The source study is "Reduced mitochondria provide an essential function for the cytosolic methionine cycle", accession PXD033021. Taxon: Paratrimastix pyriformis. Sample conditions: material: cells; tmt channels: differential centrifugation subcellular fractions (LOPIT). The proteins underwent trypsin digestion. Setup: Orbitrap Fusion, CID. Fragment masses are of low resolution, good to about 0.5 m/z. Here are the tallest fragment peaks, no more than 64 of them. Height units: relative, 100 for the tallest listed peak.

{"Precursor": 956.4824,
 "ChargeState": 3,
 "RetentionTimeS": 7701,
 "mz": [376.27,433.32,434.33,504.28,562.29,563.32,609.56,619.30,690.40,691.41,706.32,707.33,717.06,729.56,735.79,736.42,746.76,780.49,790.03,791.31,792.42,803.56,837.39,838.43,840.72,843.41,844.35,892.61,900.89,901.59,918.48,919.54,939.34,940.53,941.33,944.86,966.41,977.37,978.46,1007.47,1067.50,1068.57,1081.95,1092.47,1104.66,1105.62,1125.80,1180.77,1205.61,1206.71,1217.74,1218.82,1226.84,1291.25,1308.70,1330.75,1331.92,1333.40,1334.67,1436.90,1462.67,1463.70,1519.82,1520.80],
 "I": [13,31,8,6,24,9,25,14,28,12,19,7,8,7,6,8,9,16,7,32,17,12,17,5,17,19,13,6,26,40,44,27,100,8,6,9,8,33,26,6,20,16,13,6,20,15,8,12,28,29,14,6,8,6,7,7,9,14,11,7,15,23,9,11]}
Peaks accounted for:
  504.28 y4
  619.30 y5
  706.32 y6
  837.39 y7
  966.41 y8
  1067.50 y9
  1180.77 y10
  1308.70 y11
  690.40 y12^2
  1436.90 y13
  1205.61 y22^2
  729.56 b5
  843.41 b6
  1217.74 b9
  609.56 b9^2
  1330.75 b10
  780.49 b13^2
  900.89 b15^2
  1081.95 b18^2
  735.79 b12-H2O^2
  707.33 y6 isotope
  838.43 y7 isotope
  844.35 b6 isotope
  1068.57 y9 isotope
  1218.82 b9 isotope
Suggested sequence: (tmt)-EVGITNPNYLTGAQITEMSDSELR
Reliability: 99%
Formula: C119[13C]4H200N31[15N]O44S; Calculated mass: 2866.4221 Da; Intensity explained: 33%; Bond coverage: 15 of 23; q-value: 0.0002; Protein's organism: Paratrimastix pyriformis; Measured neutral mass: 2866.425 Da